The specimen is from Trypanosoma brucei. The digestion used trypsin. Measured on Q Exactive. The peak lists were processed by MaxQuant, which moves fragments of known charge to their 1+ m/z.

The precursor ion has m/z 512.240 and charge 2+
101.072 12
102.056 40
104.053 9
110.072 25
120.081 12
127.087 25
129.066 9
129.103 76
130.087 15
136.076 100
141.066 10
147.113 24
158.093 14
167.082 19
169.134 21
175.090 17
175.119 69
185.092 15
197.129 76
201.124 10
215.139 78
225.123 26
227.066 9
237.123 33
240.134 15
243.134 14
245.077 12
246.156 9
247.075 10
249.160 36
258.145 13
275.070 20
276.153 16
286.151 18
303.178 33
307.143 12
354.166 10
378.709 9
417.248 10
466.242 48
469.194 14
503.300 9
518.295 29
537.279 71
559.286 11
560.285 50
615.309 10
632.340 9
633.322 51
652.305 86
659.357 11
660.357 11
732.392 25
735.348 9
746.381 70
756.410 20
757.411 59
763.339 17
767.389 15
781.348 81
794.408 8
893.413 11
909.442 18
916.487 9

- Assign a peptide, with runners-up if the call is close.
  ELEDAYQR, 0.99

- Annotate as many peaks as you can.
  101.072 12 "immonium Q"
102.056 40 "a1+"
104.053 9 "?"
110.072 25 "?"
120.081 12 "?"
127.087 25 "?"
129.066 9 "?"
129.103 76 "?"
130.087 15 "?"
136.076 100 "immonium Y"
141.066 10 "?"
147.113 24 "?"
158.093 14 "y1-NH3+"
167.082 19 "?"
169.134 21 "?"
175.090 17 "?"
175.119 69 "y1+"
185.092 15 "?"
197.129 76 "?"
201.124 10 "?"
215.139 78 "a2+"
225.123 26 "b2-H2O+"
227.066 9 "int ED-H2O"
237.123 33 "?"
240.134 15 "?"
243.134 14 "b2+"
245.077 12 "int ED"
246.156 9 "?"
247.075 10 "?"
249.160 36 "?"
258.145 13 "?"
275.070 20 "?"
276.153 16 "?"
286.151 18 "y2-NH3+"
303.178 33 "y2+"
307.143 12 "?"
354.166 10 "b3-H2O+"
378.709 9 "?"
417.248 10 "?"
466.242 48 "y3+"
469.194 14 "b4-H2O+"
503.300 9 "?"
518.295 29 "?"
537.279 71 "y4+"
559.286 11 "?"
560.285 50 "?"
615.309 10 "?"
632.340 9 "?"
633.322 51 "?"
652.305 86 "y5+"
659.357 11 "?"
660.357 11 "?"
732.392 25 "?"
735.348 9 "?"
746.381 70 "?"
756.410 20 "?"
757.411 59 "?"
763.339 17 "y6-H2O+"
767.389 15 "?"
781.348 81 "y6+"
794.408 8 "?"
893.413 11 "?"
909.442 18 "?"
916.487 9 "?"

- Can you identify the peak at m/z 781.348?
  The peak at m/z 781.348 comes from y6+, that is, the last 6 residues (EDAYQR), charge 1+.